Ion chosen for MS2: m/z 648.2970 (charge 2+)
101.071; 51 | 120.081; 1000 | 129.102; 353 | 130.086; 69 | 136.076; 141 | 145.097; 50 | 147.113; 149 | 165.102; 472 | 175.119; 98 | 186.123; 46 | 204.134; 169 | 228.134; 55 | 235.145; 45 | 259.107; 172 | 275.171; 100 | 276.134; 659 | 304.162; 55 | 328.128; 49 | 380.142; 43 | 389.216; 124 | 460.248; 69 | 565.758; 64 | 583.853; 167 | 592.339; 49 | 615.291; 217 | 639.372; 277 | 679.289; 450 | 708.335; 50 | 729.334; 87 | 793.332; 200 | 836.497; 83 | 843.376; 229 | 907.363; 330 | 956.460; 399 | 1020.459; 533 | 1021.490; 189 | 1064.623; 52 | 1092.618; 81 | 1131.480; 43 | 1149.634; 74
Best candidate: FQLNNPMM(+15.99)ER [60%]; alternatively FQLNNPM(+15.99)MER [40%]
The doubt is over which residue is modified.
Peak labels, assuming the first:
175.119: y1
304.162: y2
679.289: y5
793.332: y6
1020.459: y8
276.134: b2
389.216: b3
615.291: y5-CH4SO
729.334: y6-CH4SO
843.376: y7-CH4SO
956.460: y8-CH4SO
1131.480: y9-NH3
565.758: y9-H2O 2+
259.107: b2-NH3
228.134: int LN
101.071: Q immonium
120.081: F immonium

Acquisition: Digestion was done with trypsin. Fragmentation was carried out by HCD, with Orbitrap Exploris 480 as the instrument.